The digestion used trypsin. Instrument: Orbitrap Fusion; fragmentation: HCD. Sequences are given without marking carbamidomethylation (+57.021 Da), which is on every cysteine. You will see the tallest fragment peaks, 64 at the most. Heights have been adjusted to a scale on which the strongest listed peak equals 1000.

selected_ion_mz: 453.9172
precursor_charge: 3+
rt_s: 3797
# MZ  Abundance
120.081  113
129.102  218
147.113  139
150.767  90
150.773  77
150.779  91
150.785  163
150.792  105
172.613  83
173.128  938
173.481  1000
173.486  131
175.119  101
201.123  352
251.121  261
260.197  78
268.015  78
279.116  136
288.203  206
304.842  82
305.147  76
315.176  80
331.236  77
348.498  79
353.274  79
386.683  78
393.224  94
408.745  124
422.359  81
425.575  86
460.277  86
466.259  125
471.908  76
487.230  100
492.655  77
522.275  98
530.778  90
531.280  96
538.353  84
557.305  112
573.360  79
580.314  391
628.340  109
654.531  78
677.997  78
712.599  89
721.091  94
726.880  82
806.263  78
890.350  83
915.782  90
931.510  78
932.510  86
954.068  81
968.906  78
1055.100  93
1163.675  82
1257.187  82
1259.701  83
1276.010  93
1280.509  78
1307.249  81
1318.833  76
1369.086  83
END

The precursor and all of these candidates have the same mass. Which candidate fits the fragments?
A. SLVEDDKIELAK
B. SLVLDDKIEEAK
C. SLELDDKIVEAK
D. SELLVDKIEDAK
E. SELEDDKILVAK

Final answer: A, SLVEDDKIELAK. Matched b and y fragment ions: 10 for A, 4 for B, 3 for C, 2 for D and 2 for E.

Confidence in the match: high
Peak assignments:
- 147.11: y1
- 331.24: y3
- 460.28: y4
- 573.36: y5
- 408.75: y7^2
- 931.51: y8
- 466.26: y8^2
- 530.78: y9^2
- 580.31: y10^2
- 201.12: b2
- 129.10: y1-H2O
- 628.34: y11-NH3^2
- 173.13: a2
- 531.28: y9^2 M+1
- 932.51: y8 M+1